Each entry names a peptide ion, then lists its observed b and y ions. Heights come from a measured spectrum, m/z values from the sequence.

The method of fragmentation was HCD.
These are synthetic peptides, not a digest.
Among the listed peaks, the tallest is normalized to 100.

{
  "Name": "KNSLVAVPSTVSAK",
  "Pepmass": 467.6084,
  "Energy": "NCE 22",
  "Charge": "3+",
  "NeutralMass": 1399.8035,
  "x": [689.383, 345.195, 613.367, 712.435, 579.840, 542.330, 592.330, 592.338, 307.187, 394.729, 356.721, 443.261, 505.298, 147.113, 305.182, 404.250, 271.668, 788.451, 859.488],
  "abundance": [100, 90, 84, 33, 15, 12, 10, 10, 7, 4, 4, 4, 3, 2, 2, 2, 2, 2, 1],
  "assignment": ["y7", "y7^2", "b6", "b7", "y12^2", "b5", "y6", "b12^2", "b6^2", "y8^2", "b7^2", "b4", "y5", "y1", "y3", "y4", "b5^2", "y8", "y9"]
}

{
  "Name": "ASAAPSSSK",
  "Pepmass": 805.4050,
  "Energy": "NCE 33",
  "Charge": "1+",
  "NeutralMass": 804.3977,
  "x": [505.262, 576.299, 321.177, 230.114, 301.151, 647.336, 408.209, 234.145, 398.203, 734.368, 147.113],
  "abundance": [100, 13, 13, 8, 8, 5, 5, 3, 2, 2, 1],
  "assignment": ["y5", "y6", "y3", "b3", "b4", "y7", "y4", "y2", "b5", "y8", "y1"]
}

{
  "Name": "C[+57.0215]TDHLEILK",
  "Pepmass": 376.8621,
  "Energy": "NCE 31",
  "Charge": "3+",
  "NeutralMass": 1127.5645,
  "x": [147.113, 260.197, 376.737, 756.298, 434.250, 502.324, 615.408, 373.281, 514.171, 484.774, 378.653, 627.255, 257.589, 869.382, 752.466, 377.113, 262.086, 308.207, 314.131, 187.144, 867.493],
  "abundance": [100, 66, 43, 39, 39, 33, 29, 28, 27, 20, 16, 12, 9, 7, 6, 5, 4, 3, 3, 2, 1],
  "assignment": ["y1", "y2", "y6^2", "b6", "y7^2", "y4", "y5", "y3", "b4", "y8^2", "b6^2", "b5", "b4^2", "b7", "y6", "b3", "b2", "y5^2", "b5^2", "y3^2", "y7"]
}

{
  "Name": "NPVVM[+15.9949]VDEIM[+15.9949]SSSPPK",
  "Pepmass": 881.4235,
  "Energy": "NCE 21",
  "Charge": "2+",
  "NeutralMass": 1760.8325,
  "x": [1352.607, 824.402, 311.171, 341.218, 1451.676, 1106.503, 410.240, 1205.572, 656.344, 557.275, 1421.629, 212.103, 749.350, 991.477, 1013.497, 775.876, 428.250, 726.341, 771.371, 862.434, 900.413, 602.314, 1334.597, 515.282, 1160.533, 1550.744, 676.807, 244.166],
  "abundance": [100, 88, 76, 75, 75, 71, 67, 52, 38, 32, 27, 25, 22, 21, 18, 16, 16, 15, 14, 12, 12, 12, 8, 7, 7, 5, 5, 4],
  "assignment": ["y12", "y15^2", "b3", "y3", "y13", "y10", "b4", "y11", "b6", "b5", "b13", "b2", "y7", "y9", "b9", "y14^2", "y4", "y13^2", "b7", "y8", "b8", "y6", "b12", "y5", "b10", "y14", "y12^2", "y2"]
}

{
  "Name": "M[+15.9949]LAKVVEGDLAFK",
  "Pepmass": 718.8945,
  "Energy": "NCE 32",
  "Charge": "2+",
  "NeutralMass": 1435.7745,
  "x": [878.462, 261.127, 977.530, 294.181, 332.164, 478.302, 959.487, 1105.625, 147.113, 1176.662, 779.393, 650.351, 365.218, 559.327, 480.247, 553.316, 588.835, 1143.608, 658.396, 536.789, 460.259, 1072.571, 787.438, 593.329, 645.377, 1289.746, 572.308, 844.460],
  "abundance": [100, 88, 86, 83, 69, 51, 50, 45, 45, 42, 40, 37, 36, 26, 23, 21, 21, 17, 16, 11, 10, 9, 9, 6, 5, 4, 3, 2],
  "assignment": ["y8", "b2", "y9", "y2", "b3", "y4", "b9", "y10", "y1", "y11", "y7", "y6", "y3", "b5", "b9^2", "y10^2", "y11^2", "b11", "b6", "b10^2", "b4", "b10", "b7", "y5", "y12^2", "y12", "b11^2", "b8"]
}

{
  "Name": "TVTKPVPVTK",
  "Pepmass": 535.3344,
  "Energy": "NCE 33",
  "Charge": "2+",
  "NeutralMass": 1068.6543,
  "x": [640.403, 444.282, 869.545, 201.123, 248.160, 768.498, 147.113, 626.387, 435.276, 822.508, 302.171, 362.224, 723.440, 384.753, 543.350, 484.811, 923.556, 527.319, 320.705, 347.229, 430.266],
  "abundance": [100, 71, 51, 36, 28, 16, 15, 12, 10, 9, 8, 6, 4, 4, 3, 3, 3, 3, 3, 2, 1],
  "assignment": ["y6", "y4", "y8", "b2", "y2", "y7", "y1", "b6", "y8^2", "b8", "b3", "b7^2", "b7", "y7^2", "y5", "y9^2", "b9", "b5", "y6^2", "y3", "b4"]
}

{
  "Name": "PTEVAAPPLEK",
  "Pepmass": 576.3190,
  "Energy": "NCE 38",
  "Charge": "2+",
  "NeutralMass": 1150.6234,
  "x": [583.345, 199.108, 147.113, 328.150, 486.292, 725.419, 654.382, 1054.578, 824.488, 569.293, 953.530, 276.155, 427.219, 498.256],
  "abundance": [100, 33, 32, 25, 18, 16, 12, 10, 8, 8, 7, 6, 5, 5],
  "assignment": ["y5", "b2", "y1", "b3", "y4", "y7", "y6", "y10", "y8", "b6", "y9", "y2", "b4", "b5"]
}

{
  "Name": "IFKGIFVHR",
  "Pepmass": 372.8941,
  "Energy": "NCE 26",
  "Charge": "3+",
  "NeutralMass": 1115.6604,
  "x": [728.420, 502.295, 428.761, 558.315, 312.178, 411.246, 175.119, 446.276, 364.714, 671.399, 279.661, 706.429, 261.160, 156.593, 206.127, 389.255, 856.515, 336.203, 353.718],
  "abundance": [100, 93, 89, 45, 42, 35, 17, 12, 11, 10, 10, 9, 7, 6, 5, 2, 2, 1, 1],
  "assignment": ["y6", "y8^2", "y7^2", "y4", "y2", "y3", "y1", "b4", "y6^2", "y5", "y4^2", "b6", "b2", "y2^2", "y3^2", "b3", "y7", "y5^2", "b6^2"]
}

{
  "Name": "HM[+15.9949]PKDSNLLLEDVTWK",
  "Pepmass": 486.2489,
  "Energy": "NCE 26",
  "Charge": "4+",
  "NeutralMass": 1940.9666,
  "x": [470.221, 890.462, 777.378, 526.763, 648.335, 434.240, 413.679, 333.192, 285.102, 533.308, 147.113, 705.340, 445.735, 583.305, 625.276, 510.249],
  "abundance": [100, 98, 78, 65, 57, 42, 30, 26, 25, 21, 19, 18, 14, 13, 13, 3],
  "assignment": ["b8^2", "y7", "y6", "b9^2", "y5", "y3", "b7^2", "y2", "b2", "y4", "y1", "b12^2", "y7^2", "b10^2", "b5", "b4"]
}

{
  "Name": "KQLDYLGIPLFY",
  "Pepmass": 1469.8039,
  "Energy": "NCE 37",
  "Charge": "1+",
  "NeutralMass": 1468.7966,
  "x": [370.245, 485.272, 329.150, 818.441, 257.161, 648.335, 539.286, 761.419, 931.525, 182.081],
  "abundance": [100, 85, 71, 60, 51, 39, 29, 21, 17, 9],
  "assignment": ["b3", "b4", "y2", "b7", "b2", "b5", "y4", "b6", "b8", "y1"]
}